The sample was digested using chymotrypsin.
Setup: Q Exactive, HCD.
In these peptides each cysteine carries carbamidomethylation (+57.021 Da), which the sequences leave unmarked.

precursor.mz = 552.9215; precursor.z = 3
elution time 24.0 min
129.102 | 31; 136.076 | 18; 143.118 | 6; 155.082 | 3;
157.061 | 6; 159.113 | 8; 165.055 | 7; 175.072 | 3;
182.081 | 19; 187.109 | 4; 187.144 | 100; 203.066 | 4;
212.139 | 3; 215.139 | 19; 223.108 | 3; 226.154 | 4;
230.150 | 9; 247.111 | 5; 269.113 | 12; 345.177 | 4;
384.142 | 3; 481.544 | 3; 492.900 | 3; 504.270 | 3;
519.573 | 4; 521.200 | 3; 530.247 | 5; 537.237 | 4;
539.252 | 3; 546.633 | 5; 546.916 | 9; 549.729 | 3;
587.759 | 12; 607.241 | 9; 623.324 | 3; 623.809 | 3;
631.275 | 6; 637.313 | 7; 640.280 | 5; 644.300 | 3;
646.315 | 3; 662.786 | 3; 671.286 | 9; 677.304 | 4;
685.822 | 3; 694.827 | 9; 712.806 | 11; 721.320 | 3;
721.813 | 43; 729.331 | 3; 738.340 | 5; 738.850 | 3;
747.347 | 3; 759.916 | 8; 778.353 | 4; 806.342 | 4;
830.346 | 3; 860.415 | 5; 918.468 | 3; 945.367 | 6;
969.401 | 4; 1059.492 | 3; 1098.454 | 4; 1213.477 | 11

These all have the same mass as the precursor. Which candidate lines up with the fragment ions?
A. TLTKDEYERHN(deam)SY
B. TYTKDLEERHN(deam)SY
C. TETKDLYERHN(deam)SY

TLTKDEYERHN(deam)SY, candidate A. Matched ions (b and y): 18 for A, 10 for B and 11 for C.

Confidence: 0.99
Annotated peaks: 182.081 y1 +Y; 269.113 y2 +S; 384.142 y3 +N(deam); 521.200 y4 +H; 677.304 y5 +R; 806.342 y6 +E; 969.401 y7 +Y; 1098.454 y8 +E; 549.729 y8²⁺; 1213.477 y9 +D; 607.241 y9²⁺; 671.286 y10²⁺ +K; 721.813 y11²⁺ +T; 481.544 y11³⁺; 778.353 y12²⁺ +L; 215.139 b2 +TL; 637.313 b10²⁺; 694.827 b11²⁺ +N(deam); 738.340 b12²⁺ +S; 712.806 y11-H2O²⁺; 685.822 b11-H2O²⁺; 729.331 b12-H2O²⁺; 187.144 a2; 546.916 parent-H2O³⁺; 175.072 N(deam)S-CO internal; 203.066 N(deam)S internal; 212.139 TK-H2O internal; 230.150 TK internal; 345.177 TKD internal; 136.076 Imm-Y